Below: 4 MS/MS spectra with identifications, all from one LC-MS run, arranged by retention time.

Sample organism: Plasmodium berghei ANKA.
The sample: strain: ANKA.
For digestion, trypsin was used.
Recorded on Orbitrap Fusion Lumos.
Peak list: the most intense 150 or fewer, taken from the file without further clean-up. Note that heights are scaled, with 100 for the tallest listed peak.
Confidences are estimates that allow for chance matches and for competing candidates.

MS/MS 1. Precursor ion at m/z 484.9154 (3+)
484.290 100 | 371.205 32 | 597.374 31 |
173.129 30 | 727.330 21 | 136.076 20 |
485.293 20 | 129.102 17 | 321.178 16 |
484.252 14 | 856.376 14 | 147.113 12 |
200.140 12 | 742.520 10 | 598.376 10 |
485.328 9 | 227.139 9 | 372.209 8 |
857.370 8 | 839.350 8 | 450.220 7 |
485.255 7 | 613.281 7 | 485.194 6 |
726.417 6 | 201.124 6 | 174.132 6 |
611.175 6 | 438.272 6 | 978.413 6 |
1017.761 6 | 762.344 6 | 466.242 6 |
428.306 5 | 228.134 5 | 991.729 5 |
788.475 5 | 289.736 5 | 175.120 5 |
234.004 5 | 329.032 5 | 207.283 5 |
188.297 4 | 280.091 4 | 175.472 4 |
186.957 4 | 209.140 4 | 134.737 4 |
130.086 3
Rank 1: RVDLLENYESSK, probability 99%
Annotation:
  147.113 y1
  321.178 y3
  450.220 y4
  613.281 y5
  727.330 y6
  856.376 y7
  371.205 b3
  597.374 b5
  726.417 b6
  129.102 y1-H2O
  130.086 y1-NH3
  839.350 y7-NH3
  136.076 Y immonium
  372.209 b3 isotope
  598.376 b5 isotope

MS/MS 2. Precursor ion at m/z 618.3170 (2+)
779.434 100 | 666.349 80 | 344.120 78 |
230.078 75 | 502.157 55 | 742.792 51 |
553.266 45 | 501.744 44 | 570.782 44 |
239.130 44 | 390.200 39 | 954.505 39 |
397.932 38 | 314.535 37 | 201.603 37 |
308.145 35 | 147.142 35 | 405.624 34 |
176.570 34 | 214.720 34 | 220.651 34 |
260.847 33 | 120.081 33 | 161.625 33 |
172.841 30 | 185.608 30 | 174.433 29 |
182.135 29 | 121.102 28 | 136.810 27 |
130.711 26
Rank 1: DNNLILYNEK, probability 99%
Annotation:
  390.200 y3
  553.266 y4
  666.349 y5
  779.434 y6
  230.078 b2
  344.120 b3

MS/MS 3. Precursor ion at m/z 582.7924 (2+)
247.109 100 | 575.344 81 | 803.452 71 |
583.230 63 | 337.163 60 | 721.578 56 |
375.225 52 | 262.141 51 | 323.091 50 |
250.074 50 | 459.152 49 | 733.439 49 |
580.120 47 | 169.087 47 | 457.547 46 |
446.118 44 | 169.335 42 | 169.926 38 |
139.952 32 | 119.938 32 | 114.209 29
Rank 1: [Gln->pyro-Glu]-QYSDLSIIDK, probability 90%
Annotation:
  262.141 y2
  375.225 y3
  575.344 y5
  803.452 y7
  459.152 b4-H2O
  247.109 a2

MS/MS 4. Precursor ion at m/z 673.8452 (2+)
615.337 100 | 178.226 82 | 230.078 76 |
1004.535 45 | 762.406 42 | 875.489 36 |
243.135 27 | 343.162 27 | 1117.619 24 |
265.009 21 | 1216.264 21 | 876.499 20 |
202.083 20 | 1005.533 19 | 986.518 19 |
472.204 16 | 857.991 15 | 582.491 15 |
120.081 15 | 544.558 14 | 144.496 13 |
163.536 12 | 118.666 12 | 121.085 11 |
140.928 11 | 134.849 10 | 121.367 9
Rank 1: NDIELFPLEEK, probability 99%
Annotation:
  615.337 y5
  762.406 y6
  875.489 y7
  1004.535 y8
  1117.619 y9
  230.078 b2
  343.162 b3
  472.204 b4
  986.518 y8-H2O
  202.083 a2
  243.135 internal IE
  120.081 F immonium
  876.499 y7 isotope
  1005.533 y8 isotope